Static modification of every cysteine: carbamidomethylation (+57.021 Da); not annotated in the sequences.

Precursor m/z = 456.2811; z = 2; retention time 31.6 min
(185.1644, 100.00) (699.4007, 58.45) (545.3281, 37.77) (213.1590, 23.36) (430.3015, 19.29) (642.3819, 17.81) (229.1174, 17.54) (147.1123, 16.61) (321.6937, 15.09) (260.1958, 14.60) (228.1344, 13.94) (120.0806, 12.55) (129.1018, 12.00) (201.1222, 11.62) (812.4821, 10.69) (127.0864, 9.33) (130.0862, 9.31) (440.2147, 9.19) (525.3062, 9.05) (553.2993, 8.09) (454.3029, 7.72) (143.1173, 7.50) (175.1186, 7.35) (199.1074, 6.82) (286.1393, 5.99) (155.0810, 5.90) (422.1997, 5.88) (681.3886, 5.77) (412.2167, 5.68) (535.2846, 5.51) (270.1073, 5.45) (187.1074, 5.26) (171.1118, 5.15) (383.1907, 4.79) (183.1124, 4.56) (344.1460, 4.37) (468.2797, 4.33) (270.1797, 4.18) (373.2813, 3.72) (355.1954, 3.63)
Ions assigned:
m/z 127.0864: internal-GP-CO
m/z 129.1018: y1-H2O
m/z 130.0862: y1-NH3
m/z 143.1173: internal-LG-CO
m/z 147.1123: y1
m/z 155.0810: internal-GP
m/z 171.1118: internal-LG
m/z 185.1644: a2
m/z 213.1590: b2
m/z 260.1958: y2
m/z 270.1073: internal-GPN[Deamidated]
m/z 270.1797: b3
m/z 286.1393: internal-N[Deamidated]GL
m/z 321.6937: y6++
m/z 373.2813: y3
m/z 383.1907: internal-LGPN[Deamidated]
m/z 430.3015: y4
m/z 545.3281: y5
m/z 642.3819: y6
m/z 699.4007: y7
m/z 812.4821: y8
Candidate sequences:
1) VLGPN[Deamidated]GLLK (prob. 99%)
PTMs: deamidation on N5
Chemical formula: C42H74N10O12
Calculated monoisotopic mass: 910.5488 Da
Precursor error: -1.2 ppm
Intensity explained: 72%
Neutral mass: 910.548 Da

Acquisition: The sample under study is from Homo sapiens. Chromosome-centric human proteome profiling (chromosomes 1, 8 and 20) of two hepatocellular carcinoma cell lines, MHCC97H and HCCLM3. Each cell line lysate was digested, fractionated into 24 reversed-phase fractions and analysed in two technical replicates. The sample: run type: fraction series; strain: HCCLM3; material: cells; health: hepatocellular carcinoma; method: Q Exactive, data-dependent LC-MS/MS. Spectra were acquired by HCD fragmentation.